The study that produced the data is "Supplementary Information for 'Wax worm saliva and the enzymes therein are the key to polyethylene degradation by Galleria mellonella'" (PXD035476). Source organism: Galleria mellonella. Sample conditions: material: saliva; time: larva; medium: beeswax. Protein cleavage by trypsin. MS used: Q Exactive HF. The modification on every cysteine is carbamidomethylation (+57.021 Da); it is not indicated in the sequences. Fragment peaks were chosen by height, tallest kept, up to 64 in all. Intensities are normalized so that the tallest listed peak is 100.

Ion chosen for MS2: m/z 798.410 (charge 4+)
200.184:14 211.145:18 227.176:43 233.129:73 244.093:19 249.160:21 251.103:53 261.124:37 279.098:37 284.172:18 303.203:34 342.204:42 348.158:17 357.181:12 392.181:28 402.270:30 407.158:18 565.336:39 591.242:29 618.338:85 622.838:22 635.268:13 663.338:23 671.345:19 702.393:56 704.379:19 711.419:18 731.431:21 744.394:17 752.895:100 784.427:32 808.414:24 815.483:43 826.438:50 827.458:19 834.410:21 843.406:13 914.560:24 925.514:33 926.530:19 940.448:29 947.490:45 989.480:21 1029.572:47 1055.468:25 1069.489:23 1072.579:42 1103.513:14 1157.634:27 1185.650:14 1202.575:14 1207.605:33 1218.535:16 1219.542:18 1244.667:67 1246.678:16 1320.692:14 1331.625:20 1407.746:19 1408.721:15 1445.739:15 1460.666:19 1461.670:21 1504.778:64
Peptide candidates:
1. ILDYINEYKEYLEPYSQDVLHYVGVK | very high, 99%
Elemental formula: C150H220N32O45; Matched intensity: 54%; Cleavages seen: 13 of 25; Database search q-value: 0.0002; Source protein: Arylphorin (LOC113516268, Q24995); Position in protein: 437-462; Neutral mass: 3189.611 Da; Order not fixed by the main ion series: Y4-E13, G24-K26
Peak annotations: 227.176 -> b2, 233.129 -> internal PY-28, 244.093 -> internal NE, 251.103 -> internal YS, 261.124 -> internal PY, 279.098 -> internal DY, 303.203 -> y3, 342.204 -> b3, 348.158 -> internal PYS, 392.181 -> internal LDY, 402.270 -> y4, 407.158 -> internal NEY, 565.336 -> y5, 591.242 -> internal PYSQD, 622.838 -> y11^2, 702.393 -> y6, 704.379 -> y12^2, 744.394 -> y13-17^2, 752.895 -> y13^2, 808.414 -> y14-18^2, 815.483 -> y7, 914.560 -> y8, 1029.572 -> y9, 1157.634 -> y10, 1244.667 -> y11, 1407.746 -> y12, 1504.778 -> y13
Likely co-fragmented peptide: IPAPYEIYPYLFVDSNILHK, 3+, precursor 798.09. Ions: 211.145 -> b2, 284.172 -> y2, 671.345 -> b6, 711.419 -> y6, 784.427 -> b7, 925.514 -> y8, 947.490 -> b8, 1072.579 -> y9, 1207.605 -> b10, 1320.692 -> b11